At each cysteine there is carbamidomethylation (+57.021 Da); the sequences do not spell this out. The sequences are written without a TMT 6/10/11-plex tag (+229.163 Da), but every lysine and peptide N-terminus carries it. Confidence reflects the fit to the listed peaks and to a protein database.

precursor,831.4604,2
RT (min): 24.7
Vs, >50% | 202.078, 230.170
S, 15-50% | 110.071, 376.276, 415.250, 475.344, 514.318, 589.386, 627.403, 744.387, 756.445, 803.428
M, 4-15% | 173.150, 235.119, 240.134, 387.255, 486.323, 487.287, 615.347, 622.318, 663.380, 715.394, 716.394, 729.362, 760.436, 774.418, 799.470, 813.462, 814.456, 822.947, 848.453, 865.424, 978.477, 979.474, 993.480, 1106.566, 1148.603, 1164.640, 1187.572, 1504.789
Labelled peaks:
230.170 whole tag
376.276 y1
514.318 b3
415.250 b2
475.344 y2
486.323 a3
1187.572 b9
814.456 b6
822.947 parent-NH3++
387.255 a2
715.394 b5
1148.603 y8
848.453 y5
Hits:
#1 ANVNSVEEDVK (almost certain, 99%)
Modified residues: only the fixed ones
Monoisotopic mass: 1660.9038 Da
Precursor error: +1.5 ppm
Matched intensity: 38%
Neutral mass: 1660.906 Da
Peptide ends: one end was not made by the enzyme
Stretches of unproven order: A1-N2, N4-S5, E7-D9

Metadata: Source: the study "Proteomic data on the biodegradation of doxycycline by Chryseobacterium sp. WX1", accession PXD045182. Sample organism: Chryseobacterium sp. P567. Recorded for this sample: strain: WX1; material: cells; time: 24 h; medium: doxycycline degradation medium. Enzyme used for proteolysis: trypsin. The mass spectrometer used was Orbitrap Exploris 480, with HCD as the fragmentation method.